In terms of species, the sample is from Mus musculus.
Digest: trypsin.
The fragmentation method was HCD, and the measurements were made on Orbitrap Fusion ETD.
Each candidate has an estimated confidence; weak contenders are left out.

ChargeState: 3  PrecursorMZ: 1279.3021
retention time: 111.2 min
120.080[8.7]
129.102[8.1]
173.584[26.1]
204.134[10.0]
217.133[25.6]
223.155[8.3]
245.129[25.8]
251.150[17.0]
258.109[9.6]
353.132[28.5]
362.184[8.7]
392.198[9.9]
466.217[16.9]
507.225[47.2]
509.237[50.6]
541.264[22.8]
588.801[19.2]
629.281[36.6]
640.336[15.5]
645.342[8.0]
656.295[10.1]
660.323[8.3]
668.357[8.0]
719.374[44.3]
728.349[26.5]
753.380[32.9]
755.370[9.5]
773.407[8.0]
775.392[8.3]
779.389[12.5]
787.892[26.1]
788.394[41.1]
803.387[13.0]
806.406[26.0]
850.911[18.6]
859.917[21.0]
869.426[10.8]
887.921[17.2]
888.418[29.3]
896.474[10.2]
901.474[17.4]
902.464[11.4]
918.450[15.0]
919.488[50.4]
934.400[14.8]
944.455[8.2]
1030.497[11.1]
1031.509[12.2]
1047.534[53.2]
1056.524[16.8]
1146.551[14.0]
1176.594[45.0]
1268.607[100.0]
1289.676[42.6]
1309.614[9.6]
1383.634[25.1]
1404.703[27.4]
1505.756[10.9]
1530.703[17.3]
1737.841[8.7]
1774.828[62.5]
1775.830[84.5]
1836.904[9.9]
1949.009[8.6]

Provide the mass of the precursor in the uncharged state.
That works out to 3834.884 Da: (m/z − 1.00728) × 3.

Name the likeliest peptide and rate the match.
{"HLEEPLSLQELDTSSGVLLPFFDPDTNIVYLC[+45.9877]GK": "secure"}

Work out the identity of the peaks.
  120.08 immonium F
  129.10 y1-H2O
  204.13 y2
  217.13 internal PF-CO
  223.16 a2
  245.13 internal PF
  251.15 b2
  258.11 internal QE
  353.13 y3
  362.18 b3-H2O
  392.20 internal PFF
  466.22 y4
  507.23 internal PFFD
  509.24 b4
  541.26 internal PDTNI
  588.80 b10(2+)
  629.28 y5
  640.34 internal PDTNIV
  645.34 b11(2+)
  719.37 b6
  728.35 y6
  753.38 b13(2+)
  787.89 b14-H2O(2+)
  788.39 b7-H2O
  806.41 b7
  859.92 b16-H2O(2+)
  887.92 y15(2+)
  888.42 y15(2+)+i
  901.47 b8-H2O
  918.45 b17(2+)
  919.49 b8
  944.46 y16(2+)
  1056.52 y9
  1176.59 b10
  1268.61 y11
  1289.68 b11
  1383.63 y12
  1404.70 b12
  1505.76 b13
  1530.70 y13
  1774.83 y15
  1775.83 y15+i
  1949.01 b18